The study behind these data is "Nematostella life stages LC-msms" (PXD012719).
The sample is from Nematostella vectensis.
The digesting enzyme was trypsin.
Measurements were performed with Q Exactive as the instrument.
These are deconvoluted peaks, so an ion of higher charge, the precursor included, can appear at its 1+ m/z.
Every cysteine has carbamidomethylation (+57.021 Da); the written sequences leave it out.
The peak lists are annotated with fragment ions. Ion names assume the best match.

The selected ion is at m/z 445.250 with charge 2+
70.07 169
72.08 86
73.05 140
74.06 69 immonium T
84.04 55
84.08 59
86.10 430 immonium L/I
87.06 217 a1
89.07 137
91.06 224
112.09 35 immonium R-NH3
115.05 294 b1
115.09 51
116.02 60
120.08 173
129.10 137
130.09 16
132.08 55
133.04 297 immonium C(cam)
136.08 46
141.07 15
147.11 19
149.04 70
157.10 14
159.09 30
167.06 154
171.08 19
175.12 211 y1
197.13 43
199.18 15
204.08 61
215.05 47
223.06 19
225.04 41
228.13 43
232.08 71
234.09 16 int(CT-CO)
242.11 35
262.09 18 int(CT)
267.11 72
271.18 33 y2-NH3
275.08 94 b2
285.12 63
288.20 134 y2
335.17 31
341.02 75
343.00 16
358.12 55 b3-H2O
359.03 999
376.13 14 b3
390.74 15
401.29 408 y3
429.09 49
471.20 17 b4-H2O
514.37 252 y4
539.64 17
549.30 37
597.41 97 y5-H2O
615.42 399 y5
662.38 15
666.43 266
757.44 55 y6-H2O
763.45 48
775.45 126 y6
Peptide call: [Carbamyl]-ACTILLR
P(correct): 0.90
Modifications: carbamylation on the N-terminus
Calculated monoisotopic mass: 888.4851 Da
Matched intensity: 46%
Backbone bonds with an ion: 6 of 6
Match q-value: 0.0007
Neutral mass: 888.485 Da
Order taken from the database: none